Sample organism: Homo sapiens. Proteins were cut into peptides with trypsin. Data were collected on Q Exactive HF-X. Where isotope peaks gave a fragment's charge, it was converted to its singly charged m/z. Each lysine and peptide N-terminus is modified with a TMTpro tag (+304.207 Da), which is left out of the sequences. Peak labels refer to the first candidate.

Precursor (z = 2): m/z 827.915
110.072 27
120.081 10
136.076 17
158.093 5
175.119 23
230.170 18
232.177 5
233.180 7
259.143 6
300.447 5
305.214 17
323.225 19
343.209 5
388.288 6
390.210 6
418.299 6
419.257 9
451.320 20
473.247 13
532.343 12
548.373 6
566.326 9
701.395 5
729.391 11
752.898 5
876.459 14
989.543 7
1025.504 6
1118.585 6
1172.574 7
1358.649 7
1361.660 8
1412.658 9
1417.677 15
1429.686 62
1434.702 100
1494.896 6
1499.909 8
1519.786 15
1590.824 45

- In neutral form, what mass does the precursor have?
  By the relation M = (m/z − 1.00728) × 2, M is 1653.815 Da.

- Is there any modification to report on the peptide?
  Yes, oxidation on M7.

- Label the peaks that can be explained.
  175.12 y(1) +R | 390.21 y(3) +NT | 419.26 b(1) +N | 566.33 b(2) +F | 729.39 b(3) +Y | 876.46 b(4) +F | 989.54 b(5) +L | 1118.59 b(6) +E | 158.09 y(1)-NH3 | 259.14 y(2)-NH3 | 473.25 y(4)-CH4SO | 1025.50 y(8)-CH4SO | 1172.57 y(9)-CH4SO | 1361.66 b(8)-H2O | 701.40 a(3) | 120.08 imm F | 136.08 imm Y | 305.21 whole tag

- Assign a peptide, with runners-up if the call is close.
  NFYFLEM(ox)NTR, 99%

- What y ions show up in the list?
  y1 and y3.

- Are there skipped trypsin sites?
  No missed sites.

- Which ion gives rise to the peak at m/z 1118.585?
  The peak at m/z 1118.585 is assigned to b(6), which represents the first 6 residues (NFYFLE), charge 1+.

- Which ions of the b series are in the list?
  b1, b2, b3, b4, b5 and b6.